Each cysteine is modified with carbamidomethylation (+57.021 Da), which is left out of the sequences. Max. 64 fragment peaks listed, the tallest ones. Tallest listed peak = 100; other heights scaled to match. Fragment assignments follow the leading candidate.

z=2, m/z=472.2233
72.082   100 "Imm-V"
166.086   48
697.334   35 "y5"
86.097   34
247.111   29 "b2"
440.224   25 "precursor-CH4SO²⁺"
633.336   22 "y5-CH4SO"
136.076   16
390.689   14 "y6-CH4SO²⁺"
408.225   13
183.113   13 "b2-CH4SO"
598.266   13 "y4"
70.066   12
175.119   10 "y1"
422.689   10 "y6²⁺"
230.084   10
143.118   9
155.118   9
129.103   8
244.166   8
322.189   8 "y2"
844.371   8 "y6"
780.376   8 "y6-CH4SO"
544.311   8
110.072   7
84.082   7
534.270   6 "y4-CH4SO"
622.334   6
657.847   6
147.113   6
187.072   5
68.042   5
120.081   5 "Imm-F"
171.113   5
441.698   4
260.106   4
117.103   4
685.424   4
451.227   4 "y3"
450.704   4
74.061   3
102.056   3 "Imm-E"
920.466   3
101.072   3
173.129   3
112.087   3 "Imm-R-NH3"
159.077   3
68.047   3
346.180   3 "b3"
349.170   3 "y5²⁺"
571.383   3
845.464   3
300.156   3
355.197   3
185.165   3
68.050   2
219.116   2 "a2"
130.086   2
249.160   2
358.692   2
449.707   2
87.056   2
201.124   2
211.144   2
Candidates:
- VM[Oxidation]VM[Oxidation]EFR (0.99)
PTMs: oxidation on M2 and oxidation on M4 | Theoretical neutral mass: 942.4303 Da | Mass error: +1.8 ppm | Bonds covered: 6 of 6 | Observed mass: 942.432 Da

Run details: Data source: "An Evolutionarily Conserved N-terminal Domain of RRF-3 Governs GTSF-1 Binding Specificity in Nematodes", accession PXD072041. Species in the dataset: Caenorhabditis briggsae and Pristionchus pacificus. Experimental condition: material: whole animals (gravid adults); genotype: wild type; treatment: IgG control (rabbit IgG); time: adult; extract: immunoprecipitation. Protease: trypsin. Fragmentation was carried out by HCD, with Q Exactive Plus as the instrument.